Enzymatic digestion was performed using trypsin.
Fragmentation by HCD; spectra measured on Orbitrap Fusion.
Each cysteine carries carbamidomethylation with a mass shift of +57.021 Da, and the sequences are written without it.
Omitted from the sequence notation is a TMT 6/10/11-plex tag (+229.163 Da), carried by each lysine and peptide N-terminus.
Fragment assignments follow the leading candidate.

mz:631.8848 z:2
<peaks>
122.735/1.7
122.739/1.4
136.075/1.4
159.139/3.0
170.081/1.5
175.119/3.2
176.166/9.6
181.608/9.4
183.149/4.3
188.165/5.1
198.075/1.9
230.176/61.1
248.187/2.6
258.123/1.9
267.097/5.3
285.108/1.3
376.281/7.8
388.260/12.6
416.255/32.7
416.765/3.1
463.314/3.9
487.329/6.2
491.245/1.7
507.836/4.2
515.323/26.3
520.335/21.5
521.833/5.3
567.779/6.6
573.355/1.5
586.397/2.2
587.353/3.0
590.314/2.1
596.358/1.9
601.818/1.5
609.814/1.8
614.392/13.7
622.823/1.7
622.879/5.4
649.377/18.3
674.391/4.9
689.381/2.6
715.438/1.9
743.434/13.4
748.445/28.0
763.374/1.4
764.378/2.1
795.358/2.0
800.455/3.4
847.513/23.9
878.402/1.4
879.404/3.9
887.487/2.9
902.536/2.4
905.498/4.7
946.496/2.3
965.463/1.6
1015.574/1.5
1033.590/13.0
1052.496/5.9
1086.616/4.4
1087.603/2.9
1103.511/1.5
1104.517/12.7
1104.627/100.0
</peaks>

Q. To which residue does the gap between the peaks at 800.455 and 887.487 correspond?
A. The observed gap, 87.032, agrees with the residue mass of serine (S), 87.032.

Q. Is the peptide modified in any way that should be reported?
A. Negative.

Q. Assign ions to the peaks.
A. 376.281 y1 | 463.314 y2 | 520.335 y3 | 649.377 y4 | 748.445 y5 | 847.513 y6 | 416.255 b1 | 515.323 b2 | 614.392 b3 | 743.434 b4 | 800.455 b5 | 887.487 b6 | 388.260 a1 | 487.329 a2 | 586.397 a3 | 715.438 a4 | 622.879 precursor-H2O^2+

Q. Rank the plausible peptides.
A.
  WVVEGSK | almost certain

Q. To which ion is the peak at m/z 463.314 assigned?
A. m/z 463.314 = y2; the last 2 residues (SK), charge 1+.

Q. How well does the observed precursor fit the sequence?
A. m/z (calc) = 631.8791; error = +9.0 ppm.